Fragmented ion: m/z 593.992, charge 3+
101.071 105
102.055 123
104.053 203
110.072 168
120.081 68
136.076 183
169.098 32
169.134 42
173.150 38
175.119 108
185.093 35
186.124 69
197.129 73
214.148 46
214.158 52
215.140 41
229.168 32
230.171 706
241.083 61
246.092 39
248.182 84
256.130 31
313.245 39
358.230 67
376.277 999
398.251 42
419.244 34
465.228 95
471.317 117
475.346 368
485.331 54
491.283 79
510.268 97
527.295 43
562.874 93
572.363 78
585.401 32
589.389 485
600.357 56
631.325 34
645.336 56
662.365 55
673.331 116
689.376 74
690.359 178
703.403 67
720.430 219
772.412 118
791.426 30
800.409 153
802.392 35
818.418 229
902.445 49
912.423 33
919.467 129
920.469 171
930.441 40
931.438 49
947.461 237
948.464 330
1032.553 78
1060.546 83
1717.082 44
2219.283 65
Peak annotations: 376.28: y(1), 230.17: whole tag, 589.39: y(3), 475.35: y(2), 947.46: b(7), 818.42: b(6), 720.43: y(4), 104.05: imm. M, 136.08: imm. Y, 690.36: b(5), 800.41: b(6)-H2O, 919.47: a(7), 102.06: imm. E, 673.33: b(5)-NH3, 101.07: a(1), 510.27: b(4)-NH3, 465.23: b(7)-H2O(2+), 1060.55: b(8), 572.36: y(3)-NH3, 1032.55: a(8), 703.40: y(4)-NH3, 662.37: a(5), 214.16: a(2), 527.30: b(4), 398.25: b(3), 930.44: b(7)-NH3, 246.09: int MN
Call: QLREYQELMNVK[+229.1629] 99%
Calculated monoisotopic mass: 1778.9552 Da
Backbone bonds with an ion: 9 of 11
Protein: Keratin, type II cytoskeletal 8 (KRT8, P05787)
Position in protein: 370-381
Organism: Homo sapiens
Measured neutral mass: 1778.954 Da

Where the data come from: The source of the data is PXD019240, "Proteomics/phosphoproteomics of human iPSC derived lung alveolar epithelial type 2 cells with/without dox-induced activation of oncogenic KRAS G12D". The sample was sourced from Homo sapiens. Conditions of this sample: strain: iPSC line with NKX2-1 GFP and SFTPC tdTomato reporters; material: iPSC-derived alveolar epithelial type 2 cells; genotype: doxycycline-inducible KRAS G12D in AAVS1; extract: whole proteome; tmt mix: doxycycline vs vehicle. Digestion enzyme: trypsin. MS/MS acquired on Q Exactive HF-X. These are deconvoluted peaks, so an ion of higher charge, the precursor included, can appear at its 1+ m/z.